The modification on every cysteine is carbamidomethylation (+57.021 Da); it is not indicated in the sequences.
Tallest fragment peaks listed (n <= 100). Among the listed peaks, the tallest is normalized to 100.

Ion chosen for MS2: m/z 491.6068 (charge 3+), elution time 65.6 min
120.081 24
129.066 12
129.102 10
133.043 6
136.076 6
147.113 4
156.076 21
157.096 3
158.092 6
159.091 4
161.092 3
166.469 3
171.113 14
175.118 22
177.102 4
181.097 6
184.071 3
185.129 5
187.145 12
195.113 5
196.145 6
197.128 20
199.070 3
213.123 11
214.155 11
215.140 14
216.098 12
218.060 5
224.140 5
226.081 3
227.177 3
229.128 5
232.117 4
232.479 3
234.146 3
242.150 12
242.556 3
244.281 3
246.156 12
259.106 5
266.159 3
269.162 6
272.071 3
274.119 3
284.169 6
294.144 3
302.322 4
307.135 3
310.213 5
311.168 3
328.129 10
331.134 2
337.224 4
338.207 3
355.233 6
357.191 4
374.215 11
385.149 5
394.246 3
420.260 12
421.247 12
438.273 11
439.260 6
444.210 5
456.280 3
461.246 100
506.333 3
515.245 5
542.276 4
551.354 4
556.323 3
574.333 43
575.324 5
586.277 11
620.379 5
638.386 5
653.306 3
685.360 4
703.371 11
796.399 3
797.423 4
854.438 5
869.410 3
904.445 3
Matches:
* QLLTLSNELSQAR [secure]
Mods: none
Mass error: -0.6 ppm
Cleavages seen: 10 of 12
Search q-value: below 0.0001
Protein match: Ezrin (Ezr, P26040)
Position in protein: 530-542
Matched peaks:
| m/z | ion |
|---|---|
| 461.25 | y4 |
| 574.33 | y5 |
| 175.12 | y1 |
| 197.13 | internal LT-H2O |
| 215.14 | internal LT |
| 216.10 | internal SQ |
| 187.15 | internal LT-CO |
| 246.16 | y2 |
| 242.15 | b2 |
| 438.27 | b4-H2O |
| 214.16 | a2 |
| 374.22 | y3 |
| 703.37 | y6 |
| 158.09 | y1-NH3 |
| 439.26 | b4-NH3 |
| 355.23 | b3 |
| 224.14 | b2-H2O |
| 444.21 | y8-NH3^2 |
| 229.13 | y2-NH3 |
| 638.39 | b6-H2O |
| 337.22 | b3-H2O |
| 685.36 | y6-H2O |
| 551.35 | b5-H2O |
| 357.19 | y3-NH3 |
| 904.45 | y8 |
| 338.21 | b3-NH3 |
| 227.18 | internal LL |
| 456.28 | b4 |
| 556.32 | y5-H2O |

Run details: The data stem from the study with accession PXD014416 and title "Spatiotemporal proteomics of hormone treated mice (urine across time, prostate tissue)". Taxonomy: Mus musculus. The sample: material: prostate; treatment: untreated; time: 8 weeks. Digestion was done with trypsin. Instrument used: Q Exactive. Fragmentation used: HCD.